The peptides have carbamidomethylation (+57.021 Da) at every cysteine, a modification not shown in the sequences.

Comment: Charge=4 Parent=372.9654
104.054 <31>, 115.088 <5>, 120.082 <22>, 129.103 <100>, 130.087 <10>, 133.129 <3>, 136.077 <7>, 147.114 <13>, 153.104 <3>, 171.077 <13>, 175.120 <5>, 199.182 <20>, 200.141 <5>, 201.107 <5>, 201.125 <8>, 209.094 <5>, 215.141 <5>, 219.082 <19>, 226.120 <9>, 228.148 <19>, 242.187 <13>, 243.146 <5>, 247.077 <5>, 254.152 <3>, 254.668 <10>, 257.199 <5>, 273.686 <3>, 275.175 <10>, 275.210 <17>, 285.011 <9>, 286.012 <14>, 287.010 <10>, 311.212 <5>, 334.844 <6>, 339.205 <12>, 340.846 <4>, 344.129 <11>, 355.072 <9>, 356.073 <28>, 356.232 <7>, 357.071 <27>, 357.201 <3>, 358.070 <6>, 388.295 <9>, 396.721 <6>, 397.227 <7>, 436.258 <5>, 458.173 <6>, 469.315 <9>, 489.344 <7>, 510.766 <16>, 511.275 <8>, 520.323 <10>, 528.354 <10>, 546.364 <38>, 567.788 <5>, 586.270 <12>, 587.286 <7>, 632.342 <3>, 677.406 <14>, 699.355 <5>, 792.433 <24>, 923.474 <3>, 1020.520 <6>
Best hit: IIKNPMDMGTIKK - secure
Modifications: none
Formula: C65H117N17O18S2
Theoretical neutral mass: 1487.8204 Da
Matched intensity: 54%
Protein: Bromodomain-containing protein 3 (BRD3, Q15059)
Residues: 76-88
Neutral mass: 1487.832 Da
Annotated peaks:
mz,ion
147.114,y1
275.210,y2
388.295,y3
489.344,y4
546.364,y5
273.686,y5²⁺
677.406,y6
339.205,y6²⁺
792.433,y7
396.721,y7²⁺
923.474,y8
1020.520,y9
510.766,y9²⁺
340.846,y9³⁺
567.788,y10²⁺
469.315,b4
129.103,y1-H2O
130.087,y1-NH3
257.199,y2-H2O
528.354,y5-H2O
275.175,b5-NH3²⁺
199.182,a2
344.129,int(PMD)
356.232,int(IKN)
458.173,int(NPMD)
104.054,Imm-M

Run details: This one is from Homo sapiens. Experimental condition: extract: whole proteome; method: triplex SILAC (light/medium/heavy), basic reversed-phase fractionation, Q Exactive; silac mix: light DMSO, medium lenalidomide 1 uM, heavy lenalidomide 10 uM; fraction: 18. Digestion was done with trypsin. Peptide fragmentation: HCD.